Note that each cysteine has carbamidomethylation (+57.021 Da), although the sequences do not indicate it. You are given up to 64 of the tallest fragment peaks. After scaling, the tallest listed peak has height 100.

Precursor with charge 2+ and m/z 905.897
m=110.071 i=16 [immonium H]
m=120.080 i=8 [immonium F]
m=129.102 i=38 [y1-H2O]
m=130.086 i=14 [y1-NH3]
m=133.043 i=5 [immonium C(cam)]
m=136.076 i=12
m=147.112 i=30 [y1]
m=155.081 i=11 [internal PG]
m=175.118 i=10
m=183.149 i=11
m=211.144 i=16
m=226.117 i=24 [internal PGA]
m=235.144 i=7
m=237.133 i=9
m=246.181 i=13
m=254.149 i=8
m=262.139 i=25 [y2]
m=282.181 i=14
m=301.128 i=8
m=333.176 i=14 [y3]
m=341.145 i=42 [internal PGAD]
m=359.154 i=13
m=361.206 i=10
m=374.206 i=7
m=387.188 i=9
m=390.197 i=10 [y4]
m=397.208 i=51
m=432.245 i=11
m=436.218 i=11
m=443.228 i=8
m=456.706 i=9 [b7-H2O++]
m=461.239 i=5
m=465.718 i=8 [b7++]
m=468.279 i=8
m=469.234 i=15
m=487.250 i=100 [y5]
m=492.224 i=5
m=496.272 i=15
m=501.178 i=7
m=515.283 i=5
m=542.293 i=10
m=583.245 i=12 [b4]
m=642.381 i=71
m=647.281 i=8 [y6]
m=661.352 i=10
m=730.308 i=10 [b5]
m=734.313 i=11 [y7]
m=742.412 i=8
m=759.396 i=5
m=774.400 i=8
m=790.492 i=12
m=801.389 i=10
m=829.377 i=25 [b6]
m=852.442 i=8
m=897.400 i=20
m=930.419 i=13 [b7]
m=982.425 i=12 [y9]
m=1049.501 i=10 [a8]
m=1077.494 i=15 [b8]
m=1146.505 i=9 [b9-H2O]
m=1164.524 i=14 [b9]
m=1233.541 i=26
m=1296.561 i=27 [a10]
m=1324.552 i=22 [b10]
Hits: {"RCHEFVTFSCPGADK": "90%"}
PTMs: only the fixed ones; Calculated mass: 1809.7927 Da; Share of listed intensity explained: 53%; Bonds covered: 11 of 14

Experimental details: Origin (species): Homo sapiens. Sample details: run type: fraction series; strain: MHCC97H; material: cells; health: hepatocellular carcinoma; method: Q Exactive, data-dependent LC-MS/MS. The technique used to fragment the peptides was HCD.